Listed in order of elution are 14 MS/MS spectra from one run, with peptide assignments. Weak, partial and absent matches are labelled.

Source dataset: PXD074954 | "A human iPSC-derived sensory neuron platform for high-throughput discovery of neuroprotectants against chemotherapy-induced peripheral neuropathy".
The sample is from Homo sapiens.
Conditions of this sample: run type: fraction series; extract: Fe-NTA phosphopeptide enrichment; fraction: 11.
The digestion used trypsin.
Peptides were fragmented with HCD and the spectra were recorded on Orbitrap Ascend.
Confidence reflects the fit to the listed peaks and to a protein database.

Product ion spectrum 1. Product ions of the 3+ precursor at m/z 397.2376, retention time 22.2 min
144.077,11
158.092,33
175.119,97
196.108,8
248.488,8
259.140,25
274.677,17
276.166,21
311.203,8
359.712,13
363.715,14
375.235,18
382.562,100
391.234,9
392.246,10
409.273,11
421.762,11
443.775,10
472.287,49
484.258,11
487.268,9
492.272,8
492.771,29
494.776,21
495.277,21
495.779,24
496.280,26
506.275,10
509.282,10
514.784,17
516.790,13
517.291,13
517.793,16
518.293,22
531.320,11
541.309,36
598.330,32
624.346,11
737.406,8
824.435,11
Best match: (tmtpro)-SRTS(-h2o)PVTR (0.85); alternatively (tmtpro)-SRT(-h2o)SPVTR (0.05)
Localization is not certain.
Fragment matches (top candidate):
175.119 y1
472.287 y4
541.309 y5
158.092 y1-NH3
259.140 y2-NH3
276.166 y2
375.235 y3
274.677 b2++
359.712 b4++
531.320 b2-NH3
624.346 y6-H2O
392.246 b1
391.234 precursor-H2O+++

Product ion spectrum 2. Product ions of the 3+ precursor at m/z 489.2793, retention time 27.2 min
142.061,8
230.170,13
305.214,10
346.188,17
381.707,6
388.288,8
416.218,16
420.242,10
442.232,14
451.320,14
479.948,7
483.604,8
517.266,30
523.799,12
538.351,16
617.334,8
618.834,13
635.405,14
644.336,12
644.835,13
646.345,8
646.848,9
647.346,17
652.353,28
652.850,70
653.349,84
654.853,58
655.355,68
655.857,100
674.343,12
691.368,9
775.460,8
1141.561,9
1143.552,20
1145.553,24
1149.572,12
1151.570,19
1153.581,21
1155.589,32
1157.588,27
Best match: (tmtpro)-DRDAS(-h2o)PSK(tmtpro) (0.90)
Fragment matches:
346.188 b3++
416.218 b5++
538.351 y2
635.405 y3
451.320 y1
674.343 b3-NH3
523.799 y7++
305.214 tag ion
420.242 b1
691.368 b3
483.604 precursor-NH3+++
775.460 y5
381.707 b4++

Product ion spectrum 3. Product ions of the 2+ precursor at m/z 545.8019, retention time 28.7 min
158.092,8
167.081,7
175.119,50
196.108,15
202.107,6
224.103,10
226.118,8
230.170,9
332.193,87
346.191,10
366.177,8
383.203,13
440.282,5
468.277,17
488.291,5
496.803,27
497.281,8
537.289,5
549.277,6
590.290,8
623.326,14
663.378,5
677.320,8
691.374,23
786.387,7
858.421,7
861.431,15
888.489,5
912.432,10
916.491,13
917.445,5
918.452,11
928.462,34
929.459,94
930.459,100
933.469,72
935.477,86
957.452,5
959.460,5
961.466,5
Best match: (tmtpro)-YGS(-h2o)PPQR (0.90)
Fragment matches:
175.119 y1
691.374 b4
468.277 b1
623.326 y6
916.491 b6
383.203 y3-NH3
497.281 y4
158.092 y1-NH3
549.277 y5-NH3
440.282 a1
888.489 a6
663.378 a4
537.289 precursor-NH3++

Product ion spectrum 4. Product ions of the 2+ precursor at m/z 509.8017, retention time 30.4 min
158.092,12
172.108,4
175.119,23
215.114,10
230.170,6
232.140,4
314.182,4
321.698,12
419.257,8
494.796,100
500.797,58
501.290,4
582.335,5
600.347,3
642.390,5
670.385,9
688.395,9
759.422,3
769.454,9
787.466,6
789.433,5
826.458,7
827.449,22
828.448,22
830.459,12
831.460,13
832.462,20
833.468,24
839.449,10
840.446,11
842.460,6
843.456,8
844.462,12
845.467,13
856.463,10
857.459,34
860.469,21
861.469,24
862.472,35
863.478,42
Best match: (tmtpro)-NSS(-h2o)IVGR (0.45); alternatively (tmtpro)-NS(-h2o)SIVGR (0.45)
Localization is not certain.
Fragment matches (top candidate):
500.797 precursor-H2O++
175.119 y1
158.092 y1-NH3
215.114 y2-NH3
688.395 b4
670.385 b4-H2O
769.454 b5-H2O
419.257 b1
787.466 b5
582.335 y6-H2O
501.290 precursor-NH3++
314.182 y3-NH3
232.140 y2
600.347 y6

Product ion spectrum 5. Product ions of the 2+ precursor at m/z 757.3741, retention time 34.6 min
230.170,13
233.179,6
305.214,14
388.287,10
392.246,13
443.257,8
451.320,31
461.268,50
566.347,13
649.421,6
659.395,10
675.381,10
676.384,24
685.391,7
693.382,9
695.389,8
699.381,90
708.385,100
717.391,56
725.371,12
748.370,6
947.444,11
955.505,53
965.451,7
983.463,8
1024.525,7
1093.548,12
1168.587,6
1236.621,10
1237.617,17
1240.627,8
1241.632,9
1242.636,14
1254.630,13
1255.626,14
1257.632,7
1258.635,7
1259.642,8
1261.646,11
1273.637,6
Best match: (tmtpro)-SS(ph)PYEDK(tmtpro) (0.99)
Fragment matches:
708.385 precursor-H3PO4++
955.505 y5
461.268 b2-H3PO4
451.320 y1
305.214 tag ion
566.347 y2
392.246 b1
695.389 y3
1024.525 y6-H3PO4
965.451 b6-H3PO4
748.370 precursor-H2O++

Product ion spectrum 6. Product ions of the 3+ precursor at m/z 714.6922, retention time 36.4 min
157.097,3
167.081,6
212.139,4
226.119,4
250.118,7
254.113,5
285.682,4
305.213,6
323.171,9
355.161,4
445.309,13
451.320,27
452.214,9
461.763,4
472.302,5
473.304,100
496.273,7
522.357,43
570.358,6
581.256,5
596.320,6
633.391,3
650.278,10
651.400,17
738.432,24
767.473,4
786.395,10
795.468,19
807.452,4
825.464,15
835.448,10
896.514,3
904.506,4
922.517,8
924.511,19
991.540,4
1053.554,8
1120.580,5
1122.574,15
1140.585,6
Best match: (tmtpro)-PAPPQEES(ph)PSSEAK(tmtpro) (0.98)
Fragment matches:
473.304 b2
522.357 y2
451.320 y1
738.432 y4
924.511 b6
795.468 b5
651.400 y3
1122.574 b8-H3PO4
825.464 y5
445.309 a2
786.395 y12-H3PO4++
452.214 int. PPQE
323.171 int. PPQ
922.517 y6
1053.554 b7
496.273 y7-H3PO4++
570.358 b3
305.213 tag ion
581.256 int. PPQEE
1120.580 y8-H3PO4
461.763 y6++
904.506 y6-H2O
807.452 y5-H2O
767.473 a5
991.540 y7-H3PO4
226.119 int. PQ
355.161 int. PQE
896.514 a6
633.391 y3-H2O

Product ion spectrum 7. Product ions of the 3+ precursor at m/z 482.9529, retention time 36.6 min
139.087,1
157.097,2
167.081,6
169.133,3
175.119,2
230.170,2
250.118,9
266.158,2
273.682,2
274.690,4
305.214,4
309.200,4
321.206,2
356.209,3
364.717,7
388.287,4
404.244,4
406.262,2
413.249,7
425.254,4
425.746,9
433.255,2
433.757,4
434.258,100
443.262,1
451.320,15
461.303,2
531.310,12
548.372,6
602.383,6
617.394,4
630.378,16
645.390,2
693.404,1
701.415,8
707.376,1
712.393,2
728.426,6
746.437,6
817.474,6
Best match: (tmtpro)-EPVAES(-h2o)PK(tmtpro) (0.90)
Fragment matches:
434.258 b1
630.378 b3
451.320 y1
531.310 b2
701.415 b4
364.717 y4-H2O++
548.372 y2
728.426 y4-H2O
167.081 int. S(-h2o)P
602.383 a3
746.437 y4
817.474 y5
274.690 y2++
309.200 y3++
305.214 tag ion
617.394 y3
406.262 a1
139.087 int. S(-h2o)P-CO

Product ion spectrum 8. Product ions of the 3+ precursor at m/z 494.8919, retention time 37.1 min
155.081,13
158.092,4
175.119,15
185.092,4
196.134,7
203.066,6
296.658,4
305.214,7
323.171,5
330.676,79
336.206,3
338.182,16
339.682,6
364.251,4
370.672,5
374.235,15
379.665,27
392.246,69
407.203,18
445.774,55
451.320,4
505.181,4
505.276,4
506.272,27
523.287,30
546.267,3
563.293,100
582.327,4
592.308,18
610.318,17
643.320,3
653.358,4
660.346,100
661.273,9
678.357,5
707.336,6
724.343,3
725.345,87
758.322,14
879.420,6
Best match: (tmtpro)-SMSDPGVS(ph)YR (0.99)
Fragment matches:
660.346 y6-H3PO4
563.293 y5-H3PO4
725.345 b4
330.676 y6-H3PO4++
392.246 b1
523.287 b2
379.665 y6++
506.272 y4-H3PO4
592.308 b3-H2O
407.203 y3-H3PO4
610.318 b3
338.182 y2
175.119 y1
758.322 y6
155.081 int. PG
661.273 y5
305.214 tag ion
707.336 b4-H2O
203.066 int. SD
879.420 b6
505.276 b2-H2O
364.251 a1
505.181 y3
582.327 a3
158.092 y1-NH3

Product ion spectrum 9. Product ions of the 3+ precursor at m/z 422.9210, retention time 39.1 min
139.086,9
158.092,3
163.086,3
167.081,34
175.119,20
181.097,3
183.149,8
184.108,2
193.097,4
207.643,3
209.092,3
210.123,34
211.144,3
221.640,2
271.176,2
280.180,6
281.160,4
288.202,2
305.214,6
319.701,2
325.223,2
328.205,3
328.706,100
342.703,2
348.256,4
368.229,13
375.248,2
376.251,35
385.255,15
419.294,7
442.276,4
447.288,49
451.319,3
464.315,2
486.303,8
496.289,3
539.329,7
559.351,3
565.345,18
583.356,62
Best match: (tmtpro)-AAAS(-h2o)PPTPIR (0.85)
Fragment matches:
583.356 y5
447.288 b2
376.251 b1
167.081 int. S(-h2o)P
175.119 y1
565.345 y5-H2O
385.255 y3
368.229 y3-NH3
139.086 int. S(-h2o)P-CO
183.149 int. PI-CO
486.303 y4
419.294 a2
305.214 tag ion
348.256 a1
211.144 int. PI
158.092 y1-NH3
288.202 y2
271.176 y2-NH3

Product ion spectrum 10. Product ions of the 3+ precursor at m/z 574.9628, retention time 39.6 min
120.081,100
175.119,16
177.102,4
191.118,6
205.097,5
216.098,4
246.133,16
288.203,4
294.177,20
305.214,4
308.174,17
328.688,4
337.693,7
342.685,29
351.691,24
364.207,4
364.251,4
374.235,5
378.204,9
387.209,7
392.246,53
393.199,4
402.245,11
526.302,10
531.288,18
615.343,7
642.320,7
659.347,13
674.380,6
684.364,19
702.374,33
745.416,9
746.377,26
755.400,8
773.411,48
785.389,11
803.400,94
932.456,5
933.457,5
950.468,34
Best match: (tmtpro)-SPS(-h2o)GSAFGSQENLR (0.75); alternatively (tmtpro)-SPSGS(-h2o)AFGSQENLR (0.10)
Localization is not certain.
Fragment matches (top candidate):
120.081 F immonium
803.400 y7
392.246 b1
773.411 b6
950.468 y8
702.374 b5
746.377 y6
684.364 b5-H2O
531.288 y4
175.119 y1
659.347 y5
785.389 y7-H2O
402.245 y3
745.416 a6
755.400 b6-H2O
615.343 b4
642.320 y5-NH3
674.380 a5
933.457 y8-H2O isotope
932.456 y8-H2O
205.097 int. FG
305.214 tag ion
393.199 y7-H2O++
364.251 a1
177.102 int. FG-CO
288.203 y2
216.098 int. SQ

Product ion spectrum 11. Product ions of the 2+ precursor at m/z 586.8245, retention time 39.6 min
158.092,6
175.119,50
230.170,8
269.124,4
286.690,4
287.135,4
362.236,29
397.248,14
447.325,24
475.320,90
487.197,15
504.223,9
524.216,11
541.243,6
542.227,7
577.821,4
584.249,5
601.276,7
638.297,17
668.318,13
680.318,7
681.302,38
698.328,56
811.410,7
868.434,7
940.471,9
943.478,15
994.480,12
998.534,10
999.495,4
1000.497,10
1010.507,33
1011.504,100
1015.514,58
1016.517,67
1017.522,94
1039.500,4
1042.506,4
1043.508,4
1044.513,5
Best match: (tmtpro)-GLPPS(-h2o)MER (0.75); alternatively (tmtpro)-GLPPSME(-h2o)R (0.15)
Localization is not certain.
Fragment matches (top candidate):
475.320 b2
698.328 y6
175.119 y1
681.302 y6-NH3
362.236 b1
447.325 a2
487.197 y4-NH3
524.216 int. PPS(-h2o)ME
998.534 b7
504.223 y4
601.276 y5
811.410 y7
680.318 y6-H2O
158.092 y1-NH3
584.249 y5-NH3
577.821 precursor-H2O++
287.135 y2-NH3

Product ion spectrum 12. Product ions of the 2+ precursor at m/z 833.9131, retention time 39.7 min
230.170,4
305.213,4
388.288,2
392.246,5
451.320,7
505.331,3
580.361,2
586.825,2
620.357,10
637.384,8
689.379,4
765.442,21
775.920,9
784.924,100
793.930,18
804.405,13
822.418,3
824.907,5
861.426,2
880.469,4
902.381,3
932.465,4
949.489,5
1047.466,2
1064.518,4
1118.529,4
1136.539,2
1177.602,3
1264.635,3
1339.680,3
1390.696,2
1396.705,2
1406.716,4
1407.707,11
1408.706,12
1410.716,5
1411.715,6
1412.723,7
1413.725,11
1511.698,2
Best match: (tmtpro)-SLDS(ph)N(deam)GAGEK(tmtpro) (0.90)
Fragment matches:
784.924 precursor-H3PO4++
765.442 y5
804.405 b5-H3PO4
620.357 b3
637.384 y3
451.320 y1
392.246 b1
949.489 y7-H3PO4
824.907 precursor-H2O++
689.379 b4-H3PO4
1118.529 b9-H3PO4
932.465 b7-H3PO4
305.213 tag ion
880.469 y6
1064.518 y8-H3PO4
902.381 b5
505.331 b2
1177.602 y9-H3PO4
1047.466 y7
861.426 b6-H3PO4
580.361 y2

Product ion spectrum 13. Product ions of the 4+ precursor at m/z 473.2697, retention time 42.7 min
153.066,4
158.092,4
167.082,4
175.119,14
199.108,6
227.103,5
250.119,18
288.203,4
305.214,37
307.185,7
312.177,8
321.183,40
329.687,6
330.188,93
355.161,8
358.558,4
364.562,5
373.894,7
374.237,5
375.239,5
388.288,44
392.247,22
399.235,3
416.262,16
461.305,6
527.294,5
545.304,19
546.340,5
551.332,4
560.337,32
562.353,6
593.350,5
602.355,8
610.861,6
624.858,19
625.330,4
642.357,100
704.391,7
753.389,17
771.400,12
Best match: (tmtpro)-SES(-h2o)PK(tmtpro)EPEQLR (0.75); alternatively (tmtpro)-S(-h2o)ESPK(tmtpro)EPEQLR (0.10)
Localization is not certain.
Fragment matches (top candidate):
642.357 y5
305.214 tag ion
560.337 b5++
392.247 b1
545.304 y4
624.858 b6++
753.389 y6-H2O
416.262 y3
175.119 y1
771.400 y6
602.355 y7++
355.161 int. PEQ
562.353 int. K(tmtpro)E
199.108 int. EP-CO
593.350 y7-H2O++
227.103 int. EP
527.294 y4-H2O
158.092 y1-NH3
288.203 y2
167.082 int. S(-h2o)P
551.332 b5-H2O++
625.330 y5-NH3
399.235 y3-NH3

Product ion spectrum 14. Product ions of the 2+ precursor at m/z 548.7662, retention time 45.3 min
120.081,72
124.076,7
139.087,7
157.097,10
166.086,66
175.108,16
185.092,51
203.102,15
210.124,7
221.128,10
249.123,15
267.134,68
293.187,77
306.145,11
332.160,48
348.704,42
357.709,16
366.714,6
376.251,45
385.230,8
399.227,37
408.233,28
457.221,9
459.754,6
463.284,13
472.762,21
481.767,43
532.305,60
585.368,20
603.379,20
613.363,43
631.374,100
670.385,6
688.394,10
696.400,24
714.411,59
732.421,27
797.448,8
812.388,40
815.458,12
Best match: (tmtpro)-ASS(ph)VTTF (0.99)
Fragment matches:
631.374 b4-H3PO4
120.081 F immonium
267.134 y2
166.086 y1
532.305 b3-H3PO4
185.092 int. TT-H2O
376.251 b1
812.388 b5-H2O
732.421 b5-H3PO4
175.108 int. TT-CO
203.102 int. TT
249.123 y2-H2O
463.284 b2